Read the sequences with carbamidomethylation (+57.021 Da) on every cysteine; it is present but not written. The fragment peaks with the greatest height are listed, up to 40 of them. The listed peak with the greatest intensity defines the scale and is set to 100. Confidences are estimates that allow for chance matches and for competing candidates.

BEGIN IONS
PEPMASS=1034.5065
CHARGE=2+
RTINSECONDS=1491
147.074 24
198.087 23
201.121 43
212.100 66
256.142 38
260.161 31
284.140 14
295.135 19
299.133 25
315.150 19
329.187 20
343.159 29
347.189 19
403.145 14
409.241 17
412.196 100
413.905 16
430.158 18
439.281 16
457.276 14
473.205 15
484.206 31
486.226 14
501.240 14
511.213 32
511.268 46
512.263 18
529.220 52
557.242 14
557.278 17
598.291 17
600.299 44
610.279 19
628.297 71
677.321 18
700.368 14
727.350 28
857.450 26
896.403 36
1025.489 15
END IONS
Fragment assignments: [(147.074, "y1"), (260.161, "y2"), (299.133, "int PNS"), (329.187, "y3-H2O"), (343.159, "int VGGE"), (347.189, "y3"), (412.196, "int PWQ"), (501.240, "int WQVS"), (511.268, "int PWQV"), (512.263, "int PWQV isotope"), (557.242, "b6"), (557.278, "y5-NH3"), (598.291, "int PWQVS"), (600.299, "a7"), (610.279, "b7-H2O"), (628.297, "b7"), (727.350, "b8"), (857.450, "y7"), (1025.489, "b11")]
Potential peptides:
- VVGGEDAVPNSWPWQVSLQ	90%
Mods: none
Formula: C94H138N24O29
Theoretical neutral mass: 2067.0062 Da
Error: -3.7 ppm
Explained intensity: 52%
Observed mass: 2066.998 Da
Order not fixed by the main ion series: V1-D6, P9-S11, P13-V16

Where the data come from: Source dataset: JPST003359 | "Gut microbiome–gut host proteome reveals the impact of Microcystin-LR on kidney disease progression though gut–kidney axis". The study asks how the cyanotoxin microcystin-LR affects chronic kidney disease progression through the gut–kidney axis, using gut microbiome and gut host proteome profiling. Animals were in four groups: control, microcystin-LR exposure, adenine-induced kidney disease, and adenine plus microcystin-LR, with repeat injections per animal. Experimental condition: treatment: no microcystin-LR. Digestion of the proteins employed trypsin.